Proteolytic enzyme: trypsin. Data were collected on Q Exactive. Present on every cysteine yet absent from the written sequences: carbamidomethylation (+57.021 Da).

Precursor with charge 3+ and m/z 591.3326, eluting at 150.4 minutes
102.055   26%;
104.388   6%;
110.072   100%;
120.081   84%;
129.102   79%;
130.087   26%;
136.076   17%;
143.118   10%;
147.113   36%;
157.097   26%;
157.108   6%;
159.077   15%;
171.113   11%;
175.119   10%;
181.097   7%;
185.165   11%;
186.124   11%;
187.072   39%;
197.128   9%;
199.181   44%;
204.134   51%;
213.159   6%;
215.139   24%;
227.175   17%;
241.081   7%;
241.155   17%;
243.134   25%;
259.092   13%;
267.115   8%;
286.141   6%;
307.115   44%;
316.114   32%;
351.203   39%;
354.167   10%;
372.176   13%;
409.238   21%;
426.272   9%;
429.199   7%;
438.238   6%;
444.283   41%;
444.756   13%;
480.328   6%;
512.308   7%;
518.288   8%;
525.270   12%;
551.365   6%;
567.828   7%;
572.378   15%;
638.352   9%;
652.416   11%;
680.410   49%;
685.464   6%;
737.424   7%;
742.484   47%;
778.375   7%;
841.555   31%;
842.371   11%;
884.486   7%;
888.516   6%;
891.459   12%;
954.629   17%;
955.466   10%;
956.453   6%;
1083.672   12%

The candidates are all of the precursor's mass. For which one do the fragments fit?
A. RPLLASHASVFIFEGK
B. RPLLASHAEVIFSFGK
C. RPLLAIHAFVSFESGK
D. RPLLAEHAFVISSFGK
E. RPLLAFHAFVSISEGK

RPLLAEHAFVISSFGK, listed as D.

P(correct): 0.99
Ions assigned:
102.06,imm. E
110.07,imm. H
120.08,imm. F
129.10,y1-H2O
130.09,y1-NH3
147.11,y1
175.12,b3-H2O 2+
186.12,y2-H2O
204.13,y2
351.20,y3
409.24,b7 2+
438.24,y4
444.76,b8 2+
480.33,b4
518.29,b9 2+
525.27,y5
551.37,b5
567.83,b10 2+
638.35,y6
652.42,a6
680.41,b6
737.42,y7
884.49,y8
888.52,b8